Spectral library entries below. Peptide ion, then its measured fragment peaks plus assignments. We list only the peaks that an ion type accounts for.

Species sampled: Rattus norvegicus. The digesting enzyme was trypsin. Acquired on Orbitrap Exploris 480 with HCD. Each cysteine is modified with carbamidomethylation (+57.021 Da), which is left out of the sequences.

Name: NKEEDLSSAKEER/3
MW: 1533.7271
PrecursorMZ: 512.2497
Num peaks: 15
360.190 23 y6++
403.702 38 y7++
433.207 43 y3
506.573 37 precursor-NH3+++
517.761 35 y9++
561.297 63 y4
582.280 50 y10++
616.259 31 b5
632.329 39 y5
637.798 25 y11-H2O++
638.288 23 y11-NH3++
646.803 78 y11++
719.366 92 y6
806.396 100 y7
1034.509 27 y9
Assignment confidence: 99%

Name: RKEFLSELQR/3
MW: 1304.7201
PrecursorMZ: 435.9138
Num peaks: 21
120.080 13 F immonium
175.118 17 y1
201.124 3 internal LS
217.080 3 internal SE
286.150 6 y2-NH3
303.179 12 y2
330.165 3 internal LSE
396.235 3 b3-H2O
399.237 4 y3-NH3
414.244 15 b3
416.262 30 y3
430.241 3 precursor-NH3+++
533.323 16 a4
545.303 36 y4
561.314 24 b4
614.328 8 y5-H2O
632.336 100 y5
674.394 6 b5
743.426 3 b6-H2O
745.422 10 y6
890.472 4 b7
Assignment confidence: 99%